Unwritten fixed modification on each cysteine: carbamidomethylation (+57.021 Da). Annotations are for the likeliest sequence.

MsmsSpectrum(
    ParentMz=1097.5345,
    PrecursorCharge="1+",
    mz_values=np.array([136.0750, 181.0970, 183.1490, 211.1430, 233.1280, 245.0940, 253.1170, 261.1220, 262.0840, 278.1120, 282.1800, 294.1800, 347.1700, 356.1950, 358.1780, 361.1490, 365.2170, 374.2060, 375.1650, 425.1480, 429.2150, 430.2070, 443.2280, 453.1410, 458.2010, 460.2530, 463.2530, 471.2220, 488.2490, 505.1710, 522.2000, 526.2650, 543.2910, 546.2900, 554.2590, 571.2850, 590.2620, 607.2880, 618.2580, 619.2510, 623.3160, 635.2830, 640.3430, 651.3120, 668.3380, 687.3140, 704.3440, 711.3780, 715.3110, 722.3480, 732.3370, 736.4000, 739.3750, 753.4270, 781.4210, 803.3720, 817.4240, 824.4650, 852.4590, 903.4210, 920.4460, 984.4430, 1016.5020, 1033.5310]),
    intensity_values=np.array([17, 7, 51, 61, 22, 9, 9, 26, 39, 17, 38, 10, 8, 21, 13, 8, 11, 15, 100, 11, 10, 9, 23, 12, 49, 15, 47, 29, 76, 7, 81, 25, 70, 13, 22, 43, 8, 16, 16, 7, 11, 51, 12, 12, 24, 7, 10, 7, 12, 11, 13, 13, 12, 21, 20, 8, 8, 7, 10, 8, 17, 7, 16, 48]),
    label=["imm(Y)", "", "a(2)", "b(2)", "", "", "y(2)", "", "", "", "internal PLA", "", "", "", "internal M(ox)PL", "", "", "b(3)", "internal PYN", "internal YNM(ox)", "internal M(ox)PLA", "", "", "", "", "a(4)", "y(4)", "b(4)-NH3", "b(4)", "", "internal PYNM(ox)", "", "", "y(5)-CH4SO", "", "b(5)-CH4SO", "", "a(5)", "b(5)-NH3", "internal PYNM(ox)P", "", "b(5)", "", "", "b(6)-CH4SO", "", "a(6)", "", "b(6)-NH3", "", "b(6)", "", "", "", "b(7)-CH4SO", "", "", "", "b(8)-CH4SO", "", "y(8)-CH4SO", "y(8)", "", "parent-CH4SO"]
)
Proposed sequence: LPYNM(ox)PLAY [99%]
Mods: oxidation on M5
Molecular formula: C52H76N10O14S
Monoisotopic mass: 1096.5263 Da
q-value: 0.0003
Precursor neutral mass: 1096.527 Da
Residues whose order the peaks leave open: A8-Y9

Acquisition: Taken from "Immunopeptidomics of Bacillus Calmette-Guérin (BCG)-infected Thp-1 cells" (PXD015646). Recorded for this sample: organism: Homo sapiens infected with Mycobacterium bovis BCG; strain: THP-1; material: macrophage-like cells (PMA-differentiated); treatment: infection with BCG-GFP; extract: HLA class I-bound peptides (W6/32 immunoprecipitation); fraction: pooled odd HPLC fractions. Peptides analyzed as is, no protease digest. Instrument used: Orbitrap Fusion Lumos.